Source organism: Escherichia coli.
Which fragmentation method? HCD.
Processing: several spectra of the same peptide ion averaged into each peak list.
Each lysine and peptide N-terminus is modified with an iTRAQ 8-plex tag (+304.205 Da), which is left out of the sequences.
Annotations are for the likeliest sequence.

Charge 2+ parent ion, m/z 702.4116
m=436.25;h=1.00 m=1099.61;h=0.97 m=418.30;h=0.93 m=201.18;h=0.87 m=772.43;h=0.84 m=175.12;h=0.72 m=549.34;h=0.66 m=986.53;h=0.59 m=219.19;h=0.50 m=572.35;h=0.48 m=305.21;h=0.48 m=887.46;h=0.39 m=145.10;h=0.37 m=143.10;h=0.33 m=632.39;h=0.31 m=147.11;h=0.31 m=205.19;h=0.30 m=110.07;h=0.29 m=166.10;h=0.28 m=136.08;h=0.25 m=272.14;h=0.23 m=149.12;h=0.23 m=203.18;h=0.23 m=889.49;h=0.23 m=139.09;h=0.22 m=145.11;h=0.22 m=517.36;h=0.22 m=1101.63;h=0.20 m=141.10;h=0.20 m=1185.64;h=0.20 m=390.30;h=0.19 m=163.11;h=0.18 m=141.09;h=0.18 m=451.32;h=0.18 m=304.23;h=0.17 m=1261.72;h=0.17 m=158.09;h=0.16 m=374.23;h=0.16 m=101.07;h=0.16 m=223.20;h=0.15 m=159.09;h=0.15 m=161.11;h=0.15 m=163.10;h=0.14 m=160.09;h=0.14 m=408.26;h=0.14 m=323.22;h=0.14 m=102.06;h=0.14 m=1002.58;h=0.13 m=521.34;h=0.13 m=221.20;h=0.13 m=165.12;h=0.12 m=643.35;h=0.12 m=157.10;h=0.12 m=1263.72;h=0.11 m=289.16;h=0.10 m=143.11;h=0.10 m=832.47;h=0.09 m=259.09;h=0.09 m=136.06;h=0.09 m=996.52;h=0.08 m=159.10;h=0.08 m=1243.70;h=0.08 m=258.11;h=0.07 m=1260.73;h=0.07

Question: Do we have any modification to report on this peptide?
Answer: No reportable modification.

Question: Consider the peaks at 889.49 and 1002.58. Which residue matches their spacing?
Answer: A residue mass of 113.08, that of leucine or isoleucine (L/I), matches the observed gap of 113.09.

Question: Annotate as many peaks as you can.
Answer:
175.12  y1
289.16  y2
572.35  y5
772.43  y7
887.46  y8
986.53  y9
418.30  b1
517.36  b2
632.39  b3
832.47  b5
889.49  b6
1002.58  b7
158.09  y1-NH3
272.14  y2-NH3
390.30  a1
258.11  internal-AEG
102.06  imm. E
305.21  intact tag

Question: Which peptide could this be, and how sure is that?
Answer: LVDAEGLINR
Conf.: 99%

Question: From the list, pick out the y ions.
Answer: y1, y2, y5, y7, y8 and y9.